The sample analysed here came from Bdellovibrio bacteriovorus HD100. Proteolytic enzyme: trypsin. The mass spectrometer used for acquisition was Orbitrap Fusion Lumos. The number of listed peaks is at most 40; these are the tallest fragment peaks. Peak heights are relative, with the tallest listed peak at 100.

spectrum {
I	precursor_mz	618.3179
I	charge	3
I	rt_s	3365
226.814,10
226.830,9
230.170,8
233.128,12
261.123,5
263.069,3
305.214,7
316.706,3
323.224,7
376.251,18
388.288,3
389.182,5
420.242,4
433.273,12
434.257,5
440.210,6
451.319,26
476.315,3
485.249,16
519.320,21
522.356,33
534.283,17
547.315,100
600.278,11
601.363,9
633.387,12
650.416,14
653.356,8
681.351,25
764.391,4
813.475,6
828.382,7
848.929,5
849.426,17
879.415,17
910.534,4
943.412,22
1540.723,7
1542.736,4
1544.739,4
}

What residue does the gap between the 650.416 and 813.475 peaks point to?
The step is 163.059; tyrosine (Y) has residue mass 163.063 and matches it.

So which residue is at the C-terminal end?
The residue is lysine (K).

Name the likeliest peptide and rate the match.
1) [+304.2071]-DNFM[+15.9949]DPYQAK[+304.2071] | confident, 99%

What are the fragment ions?
y2 (522.356) | y1 (451.319) | b3 (681.351) | b5 (943.412) | b5-CH4SO (879.415) | b2 (534.283) | y3 (650.416) | y3-NH3 (633.387) | a3 (653.356) | whole tag (305.214) | b4 (828.382) | y4 (813.475) | internal PYQ (389.182) | b1 (420.242) | y5 (910.534) | b4-CH4SO (764.391)

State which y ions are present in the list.
y1, y2, y3, y4 and y5.